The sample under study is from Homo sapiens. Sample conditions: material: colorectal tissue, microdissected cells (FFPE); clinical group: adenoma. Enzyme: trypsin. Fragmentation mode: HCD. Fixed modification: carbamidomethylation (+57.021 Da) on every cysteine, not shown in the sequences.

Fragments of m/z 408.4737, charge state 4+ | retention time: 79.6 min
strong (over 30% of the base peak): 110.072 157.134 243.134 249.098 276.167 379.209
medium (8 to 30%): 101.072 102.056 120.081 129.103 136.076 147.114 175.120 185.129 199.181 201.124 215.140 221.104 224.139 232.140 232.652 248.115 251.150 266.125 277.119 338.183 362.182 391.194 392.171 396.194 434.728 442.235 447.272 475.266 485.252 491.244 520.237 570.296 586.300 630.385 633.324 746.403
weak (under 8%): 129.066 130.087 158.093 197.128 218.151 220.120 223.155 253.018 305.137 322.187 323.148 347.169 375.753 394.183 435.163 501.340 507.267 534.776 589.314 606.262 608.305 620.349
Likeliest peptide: QHIIAGQHILEDTR
P(correct): 99%
Alternative assignments: none in contention
Calculated mass: 1629.8587 Da
Source protein: Stabilin-1 (STAB1, Q9NY15)
Position in protein: 423-436
Organism: Homo sapiens
Order not shown by the fragments: Q1-H2
Annotated peaks:
  175.120 y(1)+
  276.167 y(2)+
  391.194 y(3)+
  520.237 y(4)+
  633.324 y(5)+
  746.403 y(6)+
  442.235 y(7)++
  534.776 y(9)++
  570.296 y(10)++
  266.125 b(2)+
  379.209 b(3)+
  620.349 b(6)+
  158.093 y(1)-NH3+
  248.115 b(2)-H2O+
  249.098 b(2)-NH3+
  362.182 b(3)-NH3+
  475.266 b(4)-NH3+
  434.728 b(8)-NH3++
  101.072 a(1)+
  129.066 internal AG
  157.134 internal IA-CO
  185.129 internal IA
  215.140 internal LE-CO
  223.155 internal HI-CO
  243.134 internal LE
  251.150 internal HI
  323.148 internal GQH
  394.183 internal AGQH
  102.056 imm E
  110.072 imm H